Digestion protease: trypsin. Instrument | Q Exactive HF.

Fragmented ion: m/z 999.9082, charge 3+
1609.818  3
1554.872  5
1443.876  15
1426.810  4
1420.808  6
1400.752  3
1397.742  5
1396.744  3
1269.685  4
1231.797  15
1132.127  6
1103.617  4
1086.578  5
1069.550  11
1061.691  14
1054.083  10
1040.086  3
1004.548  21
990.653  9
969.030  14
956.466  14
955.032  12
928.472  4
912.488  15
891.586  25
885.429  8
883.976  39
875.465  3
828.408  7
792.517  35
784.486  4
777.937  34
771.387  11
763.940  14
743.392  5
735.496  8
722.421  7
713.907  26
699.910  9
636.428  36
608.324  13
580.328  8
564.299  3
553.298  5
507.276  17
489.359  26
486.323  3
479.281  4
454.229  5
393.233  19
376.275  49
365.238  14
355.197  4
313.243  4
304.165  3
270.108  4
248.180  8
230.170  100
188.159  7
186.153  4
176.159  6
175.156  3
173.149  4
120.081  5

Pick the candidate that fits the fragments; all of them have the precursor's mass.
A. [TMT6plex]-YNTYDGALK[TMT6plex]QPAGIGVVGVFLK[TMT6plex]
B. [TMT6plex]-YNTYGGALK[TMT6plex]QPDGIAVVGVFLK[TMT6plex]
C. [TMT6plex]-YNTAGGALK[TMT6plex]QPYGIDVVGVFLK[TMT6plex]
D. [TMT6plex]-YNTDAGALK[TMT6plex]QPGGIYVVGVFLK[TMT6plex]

B, sequence [TMT6plex]-YNTYGGALK[TMT6plex]QPDGIAVVGVFLK[TMT6plex]. Matched b and y fragment ions: 15 for A, 29 for B, 14 for C and 14 for D.

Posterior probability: 99%
Fragment ions: 120.081 is imm. F; 230.170 is whole tag; 270.108 is int PDG; 304.165 is int GVF; 365.238 is a1; 376.275 is y1; 393.233 is b1; 454.229 is int PDGIA; 479.281 is a2; 486.323 is int K[TMT6plex]Q; 489.359 is y2; 507.276 is b2; 553.298 is int PDGIAV; 580.328 is a3; 608.324 is b3; 636.428 is y3; 713.907 is b9^2; 735.496 is y4; 743.392 is a4; 771.387 is b4; 777.937 is b10^2; 792.517 is y5; 828.408 is b5; 875.465 is b12-NH3^2; 883.976 is b12^2; 885.429 is b6; 891.586 is y6; 912.488 is b13^2; 928.472 is a7; 956.466 is b7; 969.030 is b14^2; 990.653 is y7; 1004.548 is b15^2; 1054.083 is b16^2; 1061.691 is y8; 1069.550 is b8; 1103.617 is b17^2; 1132.127 is b18^2; 1231.797 is y10; 1426.810 is b9; 1443.876 is y12; 1554.872 is b10